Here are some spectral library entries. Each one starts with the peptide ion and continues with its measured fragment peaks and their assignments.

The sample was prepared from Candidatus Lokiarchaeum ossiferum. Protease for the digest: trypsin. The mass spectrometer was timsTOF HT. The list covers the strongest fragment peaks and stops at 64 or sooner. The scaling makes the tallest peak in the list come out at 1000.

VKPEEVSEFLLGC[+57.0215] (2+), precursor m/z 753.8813
(219.042;64)
(226.117;76)
(236.068;154) y2
(329.124;136)
(339.199;210)
(347.132;70)
(349.148;255) y3
(350.159;106)
(356.144;64) int. PEE
(374.250;64)
(438.268;121)
(455.214;95) int. PEEV
(462.240;126) y4
(523.762;99)
(524.234;66)
(537.339;507)
(558.293;64)
(567.248;93)
(579.807;207) b10^2
(580.777;86)
(590.319;196)
(609.309;136) y5
(625.638;105)
(650.422;177)
(663.651;67)
(665.343;65) b6-NH3
(682.375;182) b6
(696.312;63)
(703.034;65)
(769.408;64) b7
(782.356;166)
(788.334;78)
(788.698;591)
(789.031;89)
(789.359;92)
(791.434;154)
(813.063;66)
(818.355;106)
(826.392;105)
(826.725;94)
(898.458;165) b8
(899.768;83)
(931.448;107)
(937.947;106)
(938.455;139)
(988.467;89)
(1005.461;92)
(1014.474;64)
(1024.963;63)
(1044.534;70)
(1045.496;95)
(1045.525;669) b9
(1047.523;163)
(1052.482;100)
(1063.475;72)
(1158.602;1000) b10
(1159.622;297)
(1160.539;356)
(1161.559;140)
(1182.047;197)
(1182.551;318) y10
(1271.682;617) b11
(1273.682;64)
(1328.703;137) b12
Certainty: 0.99

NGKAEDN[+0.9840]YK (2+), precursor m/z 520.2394
(196.105;21)
(267.141;26)
(282.152;28) b3-H2O
(283.139;68) b3-NH3
(284.138;24)
(300.168;34) b3
(310.175;511) y2
(318.153;33)
(354.172;34) b4-NH3
(371.195;24)
(371.204;35) b4
(386.181;22)
(425.203;126) y3
(430.697;24)
(431.139;77) int. AEDN[+0.9840]
(434.704;58) y7^2
(434.718;30)
(435.210;60) y7^2 13C
(463.218;282) y8^2
(465.209;25)
(468.209;208)
(483.219;48) b5-NH3
(500.240;27)
(500.251;42) b5
(501.230;23)
(502.721;140)
(503.219;151)
(511.227;36)
(511.236;50) parent-H2O^2
(511.728;451) parent-NH3^2
(540.229;107) y4
(542.214;27)
(559.234;81)
(566.210;52)
(566.224;23)
(594.206;21)
(598.258;23) b6-NH3
(615.274;64) b6
(616.243;33)
(616.267;112)
(626.239;108)
(669.270;390) y5
(695.256;25)
(695.268;35)
(712.286;75) b7-H2O
(713.275;126) b7-NH3
(714.269;37)
(723.296;21) y6-NH3
(730.301;535) b7
(732.293;45)
(739.325;98)
(740.276;45)
(740.288;48)
(740.311;1000) y6
(865.367;25) a8
(868.369;22)
(868.393;51)
(868.411;76) y7
(869.432;30)
(893.367;33) b8
(893.379;31)
(894.355;47)
(924.443;45)
(925.423;106) y8
Certainty: 0.99

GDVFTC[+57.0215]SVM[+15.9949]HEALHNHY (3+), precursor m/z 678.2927
(244.126;31) a3
(272.124;179) b3
(319.137;98) y2
(373.186;57)
(374.169;35)
(391.144;25)
(391.196;65) a4
(402.178;31)
(419.193;70) b4
(433.184;68) y3
(492.241;32) a5
(502.228;36) b5-H2O
(510.737;52) y8^2
(520.241;75) b5
(538.896;78)
(566.588;36)
(570.241;137) y4
(581.919;74)
(584.252;73) y9^2
(587.923;221) y14^3
(614.944;107)
(615.278;142)
(620.945;70) y15^3
(633.786;75) y10^2
(645.302;51)
(645.805;51)
(652.278;27)
(659.289;24) y16^3
(666.787;32)
(667.284;58)
(672.292;104) parent-H2O^3
(672.621;140) parent-NH3^3
(683.323;88) y5
(703.311;31)
(717.311;54)
(717.808;81)
(724.281;26)
(725.310;46)
(725.324;80) y12-CH4SO^2
(725.826;104) y12-CH4SO^2 13C
(748.812;64) y12-NH3^2
(754.361;106) y6
(757.319;463) y12^2
(757.796;30)
(768.333;25)
(775.844;271) y13-CH4SO^2
(790.839;108)
(798.836;49) y13-H2O^2
(798.850;28)
(799.333;115) y13-NH3^2
(807.824;34)
(807.844;1000) y13^2
(808.310;37)
(840.368;26)
(849.377;166) y14-CH4SO^2
(850.360;28)
(861.323;34)
(872.374;141) y14-H2O^2
(881.378;896) y14^2
(883.397;124) y7
(930.914;114) y15^2
(1020.457;51) y8
(1020.480;34)
(1021.469;71)
Certainty: 0.99